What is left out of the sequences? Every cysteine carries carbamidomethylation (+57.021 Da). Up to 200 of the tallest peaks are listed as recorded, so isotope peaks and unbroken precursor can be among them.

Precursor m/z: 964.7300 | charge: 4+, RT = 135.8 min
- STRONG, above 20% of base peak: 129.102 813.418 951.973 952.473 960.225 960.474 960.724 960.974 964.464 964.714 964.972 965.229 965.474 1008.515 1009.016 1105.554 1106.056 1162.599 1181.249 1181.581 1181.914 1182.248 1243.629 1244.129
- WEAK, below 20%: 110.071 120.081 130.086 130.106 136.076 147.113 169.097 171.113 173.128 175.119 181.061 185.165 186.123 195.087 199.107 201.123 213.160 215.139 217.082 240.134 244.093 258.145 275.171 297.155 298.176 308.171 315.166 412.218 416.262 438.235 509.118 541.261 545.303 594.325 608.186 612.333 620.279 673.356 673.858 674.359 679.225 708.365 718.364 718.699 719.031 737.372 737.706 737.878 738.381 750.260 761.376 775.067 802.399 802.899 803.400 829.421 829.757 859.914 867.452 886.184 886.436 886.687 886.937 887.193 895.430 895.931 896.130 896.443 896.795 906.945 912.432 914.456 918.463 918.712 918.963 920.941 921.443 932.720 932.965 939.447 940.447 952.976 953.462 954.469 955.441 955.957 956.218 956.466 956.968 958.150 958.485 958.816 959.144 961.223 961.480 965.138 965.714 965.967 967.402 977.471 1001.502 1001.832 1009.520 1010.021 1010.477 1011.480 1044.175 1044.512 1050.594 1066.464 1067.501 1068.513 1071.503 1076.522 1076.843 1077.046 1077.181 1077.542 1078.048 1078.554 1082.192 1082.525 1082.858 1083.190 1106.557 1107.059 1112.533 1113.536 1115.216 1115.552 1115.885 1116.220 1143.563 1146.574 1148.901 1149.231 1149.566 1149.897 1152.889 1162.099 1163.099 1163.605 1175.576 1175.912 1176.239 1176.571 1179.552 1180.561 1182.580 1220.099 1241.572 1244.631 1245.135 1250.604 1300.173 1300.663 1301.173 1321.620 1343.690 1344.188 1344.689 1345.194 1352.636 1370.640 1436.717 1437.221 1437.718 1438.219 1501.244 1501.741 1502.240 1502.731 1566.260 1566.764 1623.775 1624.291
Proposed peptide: EGKPTVNEEGESLYLGHLLADEELRN(deam)SLSEEQIR
Match probability: 0.90
Precursor error: +2.6 ppm
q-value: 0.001
Neutral mass: 3854.891 Da
Residues whose order the peaks leave open: E1-K3, G10-E11, L24-R25, N26-L28, S29-E30, Q32-I33
Marked peaks:
| m/z | ion |
|---|---|
| 110.071 | Imm-H |
| 136.076 | Imm-Y |
| 171.113 | int(LG) |
| 173.128 | int(TV-CO) |
| 175.119 | y1 |
| 186.123 | int(GK) |
| 195.087 | int(GH) |
| 199.107 | int(PT) |
| 201.123 | int(TV) |
| 217.082 | int(ES) |
| 244.093 | int(NE) |
| 297.155 | b3-H2O |
| 298.176 | int(PTV) |
| 308.171 | int(LGH) |
| 315.166 | b3 |
| 412.218 | b4 |
| 416.262 | y3 |
| 541.261 | int(PTVNE) |
| 545.303 | y4 |
| 594.325 | b6-H2O |
| 612.333 | b6 |
| 620.279 | b12-H2O++ |
| 673.356 | y11++ |
| 673.858 | y11++ M+1 |
| 674.359 | y11++ M+2 |
| 708.365 | b7-H2O |
| 718.364 | y18+++ |
| 718.699 | y18+++ M+1 |
| 719.031 | y18+++ M+2 |
| 737.372 | y19+++ |
| 737.706 | y19+++ M+1 |
| 761.376 | y6 |
| 775.067 | y20+++ |
| 802.399 | y13++ |
| 802.899 | y13++ M+1 |
| 803.400 | y13++ M+2 |
| 829.421 | y21+++ |
| 829.757 | y21+++ M+1 |
| 859.914 | y14++ |
| 886.184 | y31++++ |
| 886.436 | y31++++ M+1 |
| 886.687 | y31++++ M+2 |
| 886.937 | y31++++ M+3 |
| 895.430 | y15++ |
| 895.931 | y15++ M+1 |
| 896.130 | y23+++ |
| 912.432 | b17-NH3++ |
| 920.941 | b17++ |
| 921.443 | b17++ M+1 |
| 951.973 | y16++ |
| 952.473 | y16++ M+1 |
| 952.976 | y16++ M+2 |
| 958.150 | y25+++ |
| 958.485 | y25+++ M+1 |
| 958.816 | y25+++ M+2 |
| 959.144 | y25+++ M+3 |
| 960.225 | prec-H2O++++ |
| 960.474 | prec-NH3++++ |
| 960.724 | prec-NH3++++ M+1 |
| 960.974 | prec-NH3++++ M+2 |
| 961.223 | prec-NH3++++ M+3 |
| 977.471 | b18++ |
| 1008.515 | y17++ |
| 1009.016 | y17++ M+1 |
| 1009.520 | y17++ M+2 |
| 1010.021 | y17++ M+3 |
| 1044.175 | y27+++ |
| 1044.512 | y27+++ M+1 |
| 1076.522 | y9 |
| 1077.046 | y18++ |
| 1077.542 | y18++ M+1 |
| 1078.048 | y18++ M+2 |
| 1078.554 | y18++ M+3 |
| 1082.192 | y28+++ |
| 1082.525 | y28+++ M+1 |
| 1082.858 | y28+++ M+2 |
| 1083.190 | y28+++ M+3 |
| 1105.554 | y19++ |
| 1106.056 | y19++ M+1 |
| 1106.557 | y19++ M+2 |
| 1107.059 | y19++ M+3 |
| 1115.216 | y29+++ |
| 1115.552 | y29+++ M+1 |
| 1115.885 | y29+++ M+2 |
| 1116.220 | y29+++ M+3 |
| 1148.901 | y30+++ |
| 1149.231 | y30+++ M+1 |
| 1149.566 | y30+++ M+2 |
| 1149.897 | y30+++ M+3 |
| 1162.099 | y20++ |
| 1162.599 | y20++ M+1 |
| 1163.099 | y20++ M+2 |
| 1163.605 | y20++ M+3 |
| 1181.249 | y31+++ |
| 1181.581 | y31+++ M+1 |
| 1181.914 | y31+++ M+2 |
| 1182.248 | y31+++ M+3 |
| 1243.629 | y21++ |
| 1244.129 | y21++ M+1 |
| 1244.631 | y21++ M+2 |
| 1245.135 | y21++ M+3 |
| 1300.173 | y22++ |
| 1343.690 | y23++ |
| 1344.188 | y23++ M+1 |
| 1344.689 | y23++ M+2 |
| 1345.194 | y23++ M+3 |
| 1352.636 | b13-H2O |
| 1370.640 | b13 |
| 1436.717 | y25++ |
| 1437.221 | y25++ M+1 |
| 1437.718 | y25++ M+2 |
| 1438.219 | y25++ M+3 |
| 1501.244 | y26++ |
| 1501.741 | y26++ M+1 |
| 1502.240 | y26++ M+2 |
| 1502.731 | y26++ M+3 |

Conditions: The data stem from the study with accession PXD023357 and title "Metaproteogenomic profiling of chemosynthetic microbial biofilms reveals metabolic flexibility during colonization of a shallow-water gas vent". Experimental condition: organism: microbial mat metagenome (Epsilon- and Gammaproteobacteria); material: filamentous microbial biofilm; setting: shallow-water marine gas vent, about 3 m depth; extract: total protein, Laemmli buffer and urea, in-gel trypsin digest; method: label-free nanoLC-MS/MS, C18, Q Exactive HF, data-dependent acquisition. The proteins underwent trypsin digestion.